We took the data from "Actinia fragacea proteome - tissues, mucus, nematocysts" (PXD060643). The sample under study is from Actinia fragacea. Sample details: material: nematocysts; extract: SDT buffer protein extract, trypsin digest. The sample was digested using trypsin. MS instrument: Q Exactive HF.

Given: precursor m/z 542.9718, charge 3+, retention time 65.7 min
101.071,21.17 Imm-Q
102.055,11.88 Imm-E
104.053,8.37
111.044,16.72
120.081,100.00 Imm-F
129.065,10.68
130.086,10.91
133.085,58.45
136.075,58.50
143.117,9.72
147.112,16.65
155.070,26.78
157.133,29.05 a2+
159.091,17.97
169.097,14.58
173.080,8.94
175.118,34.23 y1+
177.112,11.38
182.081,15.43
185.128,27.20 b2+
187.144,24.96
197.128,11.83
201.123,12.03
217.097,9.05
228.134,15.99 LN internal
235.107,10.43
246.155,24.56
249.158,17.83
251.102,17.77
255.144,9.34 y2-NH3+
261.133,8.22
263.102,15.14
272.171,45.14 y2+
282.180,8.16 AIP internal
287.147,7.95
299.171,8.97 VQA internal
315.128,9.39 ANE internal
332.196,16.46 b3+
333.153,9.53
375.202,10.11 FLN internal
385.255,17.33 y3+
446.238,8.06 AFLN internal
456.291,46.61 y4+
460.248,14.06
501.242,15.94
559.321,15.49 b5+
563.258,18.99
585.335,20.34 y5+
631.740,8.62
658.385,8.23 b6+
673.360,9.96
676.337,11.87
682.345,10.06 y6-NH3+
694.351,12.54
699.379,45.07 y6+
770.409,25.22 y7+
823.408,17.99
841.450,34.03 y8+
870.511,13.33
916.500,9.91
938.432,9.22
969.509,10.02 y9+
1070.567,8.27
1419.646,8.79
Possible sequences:
* LAFLNVQAANEAIPR (confidence 99%)
Theoretical neutral mass: 1625.8889 Da | Mass error: +2.8 ppm | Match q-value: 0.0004 | Observed mass: 1625.894 Da | Order taken from the database: L1-A2, L4-N5